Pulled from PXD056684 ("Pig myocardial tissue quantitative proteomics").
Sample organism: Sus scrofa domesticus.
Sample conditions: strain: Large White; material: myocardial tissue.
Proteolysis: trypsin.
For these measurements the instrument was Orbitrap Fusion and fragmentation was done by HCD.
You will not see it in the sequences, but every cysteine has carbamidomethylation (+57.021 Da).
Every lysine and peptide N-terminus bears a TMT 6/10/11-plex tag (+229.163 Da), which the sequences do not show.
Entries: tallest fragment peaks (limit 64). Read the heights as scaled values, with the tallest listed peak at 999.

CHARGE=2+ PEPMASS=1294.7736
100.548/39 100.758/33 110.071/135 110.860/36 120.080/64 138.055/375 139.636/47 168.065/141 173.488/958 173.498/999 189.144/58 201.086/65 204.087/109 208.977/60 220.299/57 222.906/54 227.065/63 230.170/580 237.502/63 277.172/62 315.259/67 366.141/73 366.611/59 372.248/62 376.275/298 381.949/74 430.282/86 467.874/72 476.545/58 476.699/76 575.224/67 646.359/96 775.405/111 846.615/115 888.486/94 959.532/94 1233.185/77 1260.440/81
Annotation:
- 376.275: y1
- 846.615: y3
- 430.282: b2
- 646.359: b4
- 775.405: b5
- 888.486: b6
- 230.170: intact tag
Sequence: SLTDELALVDVLEDKLK
Confidence in the match: good, 90%
PTMs: only the fixed ones
Monoisotopic mass: 2587.5293 Da
Error: +1.3 ppm
Cleavages seen: 6 of 16
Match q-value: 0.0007
Neutral mass: 2587.533 Da
Order taken from the database: S1-L2, T3-D4, A7-D14, K15-L16